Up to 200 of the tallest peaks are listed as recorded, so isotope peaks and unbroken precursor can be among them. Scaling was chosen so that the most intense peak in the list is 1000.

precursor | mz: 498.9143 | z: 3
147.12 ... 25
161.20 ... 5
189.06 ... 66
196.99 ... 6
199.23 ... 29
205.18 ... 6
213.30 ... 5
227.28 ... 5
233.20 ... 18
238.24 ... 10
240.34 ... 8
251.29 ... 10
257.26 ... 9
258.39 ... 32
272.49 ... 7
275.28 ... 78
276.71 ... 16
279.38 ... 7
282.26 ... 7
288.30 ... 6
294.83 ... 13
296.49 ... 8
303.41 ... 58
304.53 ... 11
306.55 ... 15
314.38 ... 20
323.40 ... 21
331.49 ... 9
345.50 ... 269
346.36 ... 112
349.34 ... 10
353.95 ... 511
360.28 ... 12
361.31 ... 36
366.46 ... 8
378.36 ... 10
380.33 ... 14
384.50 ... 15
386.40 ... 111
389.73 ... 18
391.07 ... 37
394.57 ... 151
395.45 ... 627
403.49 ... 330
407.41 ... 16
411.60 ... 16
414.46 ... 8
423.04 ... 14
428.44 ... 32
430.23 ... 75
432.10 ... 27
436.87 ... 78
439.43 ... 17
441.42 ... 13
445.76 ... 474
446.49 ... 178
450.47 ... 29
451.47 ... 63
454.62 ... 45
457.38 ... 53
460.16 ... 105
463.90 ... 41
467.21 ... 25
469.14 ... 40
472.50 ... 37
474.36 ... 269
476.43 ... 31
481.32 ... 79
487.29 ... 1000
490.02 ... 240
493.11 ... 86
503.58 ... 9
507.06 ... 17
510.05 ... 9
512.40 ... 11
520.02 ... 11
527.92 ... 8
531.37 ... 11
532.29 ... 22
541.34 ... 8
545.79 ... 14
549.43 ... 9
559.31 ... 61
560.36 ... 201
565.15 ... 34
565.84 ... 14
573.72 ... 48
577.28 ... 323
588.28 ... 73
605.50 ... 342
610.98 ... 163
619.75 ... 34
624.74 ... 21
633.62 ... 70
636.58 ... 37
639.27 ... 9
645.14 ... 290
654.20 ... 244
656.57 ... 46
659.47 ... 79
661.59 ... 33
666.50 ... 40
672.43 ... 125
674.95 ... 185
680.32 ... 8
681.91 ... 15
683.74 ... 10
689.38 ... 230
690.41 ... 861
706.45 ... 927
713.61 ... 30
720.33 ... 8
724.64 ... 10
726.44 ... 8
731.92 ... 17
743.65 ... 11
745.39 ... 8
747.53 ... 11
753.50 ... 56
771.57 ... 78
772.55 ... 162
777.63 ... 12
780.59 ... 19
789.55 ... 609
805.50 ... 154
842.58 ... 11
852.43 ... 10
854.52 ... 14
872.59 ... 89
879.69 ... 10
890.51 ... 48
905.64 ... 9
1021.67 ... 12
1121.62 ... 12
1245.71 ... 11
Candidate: STC[Carbamidomethyl]EVLVTMQAQK
Estimated confidence: very high, 99%
PTMs: carbamidomethylation on C3; Elemental formula: C61H107N17O22S2; Precursor mass error: -0.5 ppm; Share of listed intensity explained: 65%; Neutral mass: 1493.721 Da; Residues whose order the peaks leave open: S1-T2, C3-V5, Q10-A11
Peak assignments:
y1+ 147.12
b2+ 189.06
y2+ 275.28
y5++ 303.41
y6-NH3++ or b6++ 345.50
y6++ 353.95
b7-H2O++ 386.40
b7++ 395.45
y7++ 403.49
b8-H2O++ 436.87
b8++ 445.76
y4-NH3+ 457.38
y8++ or b4-H2O+ 460.16
y4+ 474.36
precursor-H2O+++ 493.11
b5-H2O+ 559.31
b5+ 577.28
y5+ 605.50
b11++ 610.98
y11-H2O++ 645.14
y11++ 654.20
b6-H2O+ 672.43
b12++ 674.95
y6-NH3+ 689.38
b6+ 690.41
y6+ 706.45
b7+ 789.55
y7+ 805.50
b8-H2O+ 872.59
b8+ 890.51

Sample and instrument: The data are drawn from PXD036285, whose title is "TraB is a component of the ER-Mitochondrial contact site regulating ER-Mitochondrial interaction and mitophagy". The sample is from Arabidopsis thaliana. The sample: material: cell suspension culture; strain: PSB-D. Digestion enzyme: trypsin. The instrument was LTQ Orbitrap Velos. Low-resolution MS/MS; allow 0.5 m/z on fragment masses.